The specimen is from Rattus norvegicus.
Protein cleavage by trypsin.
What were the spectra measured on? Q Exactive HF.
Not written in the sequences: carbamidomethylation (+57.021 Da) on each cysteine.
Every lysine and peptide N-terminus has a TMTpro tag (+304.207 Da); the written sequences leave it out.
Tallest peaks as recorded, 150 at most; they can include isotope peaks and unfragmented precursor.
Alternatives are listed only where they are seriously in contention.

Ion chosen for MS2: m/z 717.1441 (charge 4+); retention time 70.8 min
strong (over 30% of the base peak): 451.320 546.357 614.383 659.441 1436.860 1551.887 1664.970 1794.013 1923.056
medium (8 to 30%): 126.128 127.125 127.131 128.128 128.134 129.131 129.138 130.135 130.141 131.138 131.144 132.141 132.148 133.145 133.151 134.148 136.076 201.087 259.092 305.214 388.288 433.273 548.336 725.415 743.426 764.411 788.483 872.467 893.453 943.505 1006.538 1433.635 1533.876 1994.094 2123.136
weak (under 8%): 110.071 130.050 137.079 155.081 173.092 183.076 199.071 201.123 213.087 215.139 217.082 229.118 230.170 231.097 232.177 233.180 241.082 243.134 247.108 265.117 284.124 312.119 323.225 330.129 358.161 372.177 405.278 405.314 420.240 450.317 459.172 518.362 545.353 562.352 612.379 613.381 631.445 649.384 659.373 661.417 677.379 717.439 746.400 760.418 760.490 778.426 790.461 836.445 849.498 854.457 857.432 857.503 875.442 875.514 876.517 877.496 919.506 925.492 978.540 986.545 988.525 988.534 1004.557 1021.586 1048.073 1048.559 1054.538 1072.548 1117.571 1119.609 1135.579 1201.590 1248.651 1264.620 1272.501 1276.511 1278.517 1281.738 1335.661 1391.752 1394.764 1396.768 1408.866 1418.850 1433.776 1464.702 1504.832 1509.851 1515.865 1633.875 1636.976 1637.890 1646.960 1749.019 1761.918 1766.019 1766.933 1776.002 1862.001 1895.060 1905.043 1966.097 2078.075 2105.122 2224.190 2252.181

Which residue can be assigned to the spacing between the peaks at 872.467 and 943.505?
Gap of 71.038 observed, consistent with residue mass 71.037 for alanine (A).

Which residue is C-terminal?
Lysine, K.

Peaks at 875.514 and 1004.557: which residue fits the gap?
Subtraction gives 129.043, which matches the residue mass of glutamate (E) (129.043).

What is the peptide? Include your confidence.
QILESEKDLEEAEEYK, almost certain, 99%

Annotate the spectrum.
126.128 → tag reporter
127.125 → tag reporter
127.131 → tag reporter
128.128 → tag reporter
128.134 → tag reporter
129.131 → tag reporter
129.138 → tag reporter
130.135 → tag reporter
130.141 → tag reporter
131.138 → tag reporter
131.144 → tag reporter
132.141 → tag reporter
132.148 → tag reporter
133.145 → tag reporter
133.151 → tag reporter
134.148 → tag reporter
136.076 → imm(Y)
137.079 → imm(Y) iso1
173.092 → internal-EA-CO
183.076 → internal-EA-H2O
199.071 → internal-ES-H2O
201.087 → internal-EA
201.123 → internal-DL-CO
215.139 → internal-LE-CO
217.082 → internal-ES
229.118 → internal-DL
231.097 → internal-EE-CO
241.082 → internal-EE-H2O
243.134 → internal-LE
259.092 → internal-EE
305.214 → tag ion
312.119 → internal-EEA-H2O
330.129 → internal-EEA
358.161 → internal-DLE
372.177 → internal-LEE
405.278 → a1
433.273 → b1
451.320 → y1
459.172 → internal-EEAE
518.362 → a2
546.357 → b2
548.336 → internal-KD
562.352 → internal-EK
614.383 → y2
631.445 → a3
649.384 → internal-SEK
659.373 → internal-EKD-H2O
659.441 → b3
661.417 → internal-KDL
677.379 → internal-EKD
725.415 → y3-H2O
743.426 → y3
760.490 → a4
764.411 → internal-SEKD
778.426 → internal-ESEK
788.483 → b4
790.461 → internal-EKDL
854.457 → y4-H2O
857.503 → b5-H2O
872.467 → y4
875.514 → b5
876.517 → b5 iso1
925.492 → y5-H2O
943.505 → y5
986.545 → b6-H2O
1004.557 → b6
1054.538 → y6-H2O
1072.548 → y6
1201.590 → y7
1408.866 → a7
1418.850 → b7-H2O
1436.860 → b7
1533.876 → b8-H2O
1551.887 → b8
1636.976 → a9
1646.960 → b9-H2O
1664.970 → b9
1766.019 → a10
1776.002 → b10-H2O
1794.013 → b10
1862.001 → y10
1895.060 → a11
1905.043 → b11-H2O
1923.056 → b11
1966.097 → a12
1994.094 → b12
2078.075 → y12
2105.122 → b13-H2O
2123.136 → b13
2224.190 → a14
2252.181 → b14

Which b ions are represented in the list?
b1, b2, b3, b4, b5, b6, b7, b8, b9, b10, b11, b12, b13 and b14.

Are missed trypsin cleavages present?
The count is 1, after K7.

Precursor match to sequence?
Calculated m/z 717.1442 implies an error of -0.1 ppm.

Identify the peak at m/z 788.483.
At m/z 788.483 the ion is b4, which denotes the first 4 residues (QILE), charge 1+.